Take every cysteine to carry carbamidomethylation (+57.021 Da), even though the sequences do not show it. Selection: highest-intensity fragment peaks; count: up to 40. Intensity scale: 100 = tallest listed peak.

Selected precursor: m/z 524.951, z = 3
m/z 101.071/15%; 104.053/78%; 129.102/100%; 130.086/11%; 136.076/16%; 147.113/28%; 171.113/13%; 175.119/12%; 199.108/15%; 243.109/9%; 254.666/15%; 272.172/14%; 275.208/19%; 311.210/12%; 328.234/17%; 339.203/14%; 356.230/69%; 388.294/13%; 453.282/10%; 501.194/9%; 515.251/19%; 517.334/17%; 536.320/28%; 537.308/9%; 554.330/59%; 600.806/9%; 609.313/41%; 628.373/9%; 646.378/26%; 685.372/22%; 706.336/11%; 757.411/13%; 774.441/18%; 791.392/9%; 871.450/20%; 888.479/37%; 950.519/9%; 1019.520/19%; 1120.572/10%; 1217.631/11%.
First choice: KAGVPTMNQEELKK (confident)
Elemental formula: C67H117N19O22S; Matched intensity: 87%; Cleavages seen: 10 of 13
Matched peaks:
y1-H2O	129.102
Imm-M	104.053
b4	356.230
b6	554.330
y10++	609.313
y7	888.479
b6-H2O	536.320
y1	147.113
y5	646.378
b7	685.372
y7-NH3	871.450
y8	1019.520
y2	275.208
y6	774.441
y4	517.334
a4	328.234
Imm-Q	101.071
int. PT	199.108
b4-NH3	339.203
y6-NH3	757.411
y3	388.294
int. PT-CO	171.113
y1-NH3	130.086
y10	1217.631
b5	453.282
y9	1120.572
b6-NH3	537.308
y5-H2O	628.373
int. NQ	243.109
y10-NH3++	600.806
int. NQEE	501.194

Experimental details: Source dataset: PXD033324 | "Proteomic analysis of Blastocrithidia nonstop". Cell pellets lysed in SDT buffer, FASP digestion with trypsin; nanoLC on C18 (100 min gradient) coupled to an Orbitrap Elite, data-dependent top 10 HCD MS/MS. Recorded for this sample: organism: Blastocrithidia nonstop; strain: p57; material: cells; extract: tryptic peptides (FASP). Cleavage enzyme: trypsin. Instrument: LTQ Orbitrap Elite; fragmentation: HCD.